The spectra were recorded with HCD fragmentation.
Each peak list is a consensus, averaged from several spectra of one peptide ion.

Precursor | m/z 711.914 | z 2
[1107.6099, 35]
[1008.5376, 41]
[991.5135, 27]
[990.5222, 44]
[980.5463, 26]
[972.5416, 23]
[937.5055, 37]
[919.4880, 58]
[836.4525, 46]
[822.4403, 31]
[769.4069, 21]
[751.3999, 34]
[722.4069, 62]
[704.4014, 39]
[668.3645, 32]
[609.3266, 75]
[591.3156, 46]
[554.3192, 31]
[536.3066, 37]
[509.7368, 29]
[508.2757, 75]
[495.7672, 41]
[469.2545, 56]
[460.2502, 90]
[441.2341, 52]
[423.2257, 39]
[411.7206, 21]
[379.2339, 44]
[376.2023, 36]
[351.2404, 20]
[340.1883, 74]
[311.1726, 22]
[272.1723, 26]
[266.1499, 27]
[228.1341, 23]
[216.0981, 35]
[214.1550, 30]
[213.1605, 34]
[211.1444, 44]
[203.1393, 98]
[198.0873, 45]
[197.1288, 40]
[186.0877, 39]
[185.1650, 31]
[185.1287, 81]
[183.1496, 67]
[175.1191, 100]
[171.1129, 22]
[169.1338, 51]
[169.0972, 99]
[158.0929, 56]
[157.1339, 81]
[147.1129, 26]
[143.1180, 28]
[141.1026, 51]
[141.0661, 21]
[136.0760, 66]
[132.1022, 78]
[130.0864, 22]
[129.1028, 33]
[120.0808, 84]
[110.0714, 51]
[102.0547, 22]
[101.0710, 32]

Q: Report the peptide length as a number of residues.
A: Its length is 14 residues.

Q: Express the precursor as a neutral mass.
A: It comes to 1421.813 Da, via (m/z − 1.00728) × 2.

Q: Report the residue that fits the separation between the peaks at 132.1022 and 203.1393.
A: With a residue mass of 71.0371, alanine (A) matches the gap of 71.0371.

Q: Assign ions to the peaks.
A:
- 102.0547: imm. E
- 132.1022: y1
- 141.1026: a2
- 169.0972: b2
- 185.1287: y2-H2O
- 203.1393: y2
- 266.1499: b3
- 340.1883: internal PIE
- 351.2404: a4
- 379.2339: b4
- 441.2341: internal PIET
- 508.2757: b5
- 554.3192: internal PIETL
- 591.3156: b6-H2O
- 609.3266: b6
- 668.3645: internal PIETLN
- 704.4014: b7-H2O
- 722.4069: b7
- 836.4525: b8
- 919.4880: b9-H2O
- 937.5055: b9
- 980.5463: a10
- 990.5222: b10-H2O
- 991.5135: b10-NH3
- 1008.5376: b10
- 1107.6099: b11

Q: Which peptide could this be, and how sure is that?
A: PAPIETLNTAVLAL
Match probability: 0.99
Close rivals: none

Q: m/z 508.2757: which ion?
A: m/z 508.2757 is due to b5, that is, the first 5 residues (PAPIE), charge 1+.

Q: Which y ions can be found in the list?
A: y1 and y2.

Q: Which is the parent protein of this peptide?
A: Cyclic di-GMP phosphodiesterase PdeH (pdeH, P37646), residues 242 to 255.

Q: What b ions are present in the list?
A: b2, b3, b4, b5, b6, b7, b8, b9, b10 and b11.